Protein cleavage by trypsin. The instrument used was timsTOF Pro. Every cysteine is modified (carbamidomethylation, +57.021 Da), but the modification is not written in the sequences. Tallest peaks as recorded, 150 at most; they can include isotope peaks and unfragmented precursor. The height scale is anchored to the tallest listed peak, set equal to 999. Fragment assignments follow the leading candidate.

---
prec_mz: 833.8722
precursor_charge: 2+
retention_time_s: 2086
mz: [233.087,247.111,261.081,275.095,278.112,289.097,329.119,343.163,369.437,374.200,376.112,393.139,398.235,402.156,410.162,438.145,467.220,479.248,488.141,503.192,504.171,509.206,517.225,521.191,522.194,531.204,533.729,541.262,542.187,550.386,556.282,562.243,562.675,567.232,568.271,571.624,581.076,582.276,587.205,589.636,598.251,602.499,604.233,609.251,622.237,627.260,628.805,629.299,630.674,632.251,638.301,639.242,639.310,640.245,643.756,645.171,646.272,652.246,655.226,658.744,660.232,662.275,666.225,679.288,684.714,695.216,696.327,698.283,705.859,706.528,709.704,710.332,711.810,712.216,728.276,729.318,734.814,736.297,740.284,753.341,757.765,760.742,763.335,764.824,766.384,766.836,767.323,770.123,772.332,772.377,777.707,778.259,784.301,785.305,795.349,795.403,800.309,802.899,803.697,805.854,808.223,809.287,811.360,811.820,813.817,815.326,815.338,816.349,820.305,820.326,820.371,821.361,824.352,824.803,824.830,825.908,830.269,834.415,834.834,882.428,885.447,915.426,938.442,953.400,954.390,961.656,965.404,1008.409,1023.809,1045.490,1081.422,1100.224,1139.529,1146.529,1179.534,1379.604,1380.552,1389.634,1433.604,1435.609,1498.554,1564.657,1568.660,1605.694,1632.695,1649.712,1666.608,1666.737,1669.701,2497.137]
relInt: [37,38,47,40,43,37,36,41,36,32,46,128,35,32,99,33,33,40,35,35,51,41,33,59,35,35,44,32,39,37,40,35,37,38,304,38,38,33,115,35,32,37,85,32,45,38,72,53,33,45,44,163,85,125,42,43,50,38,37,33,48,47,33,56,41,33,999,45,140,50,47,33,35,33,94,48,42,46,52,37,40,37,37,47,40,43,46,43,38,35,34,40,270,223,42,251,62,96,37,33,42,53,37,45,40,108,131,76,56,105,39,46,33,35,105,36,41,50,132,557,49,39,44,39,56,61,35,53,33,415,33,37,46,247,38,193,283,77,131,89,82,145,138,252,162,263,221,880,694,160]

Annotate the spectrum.
m/z 696.327: y6
m/z 1666.737: precursor
m/z 882.428: y8
m/z 1045.490: y9
m/z 568.271: y4
m/z 795.403: y7
m/z 1146.529: y10
m/z 393.139: b3
m/z 604.233: b5-H2O
m/z 639.310: y5
m/z 1389.634: y12
m/z 628.805: y11-H2O^2+
m/z 521.191: b4
m/z 954.390: b8-NH3
m/z 629.299: y11-NH3^2+
m/z 504.171: b4-NH3
m/z 261.081: b2-NH3
m/z 376.112: b3-NH3
m/z 622.237: b5
m/z 278.112: b2
m/z 953.400: b8-H2O
m/z 503.192: b4-H2O
m/z 522.194: b4 M+1
m/z 467.220: y3

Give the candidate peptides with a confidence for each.
#1 YNDQTYSVGATYER | 99%

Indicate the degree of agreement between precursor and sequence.
The theoretical m/z is 833.8708, which gives an error of +1.7 ppm.

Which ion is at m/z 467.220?
mz=467.220; ion=y3; description=the last 3 residues (YER), charge 1+

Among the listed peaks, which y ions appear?
y3, y4, y5, y6, y7, y8, y9, y10 and y12.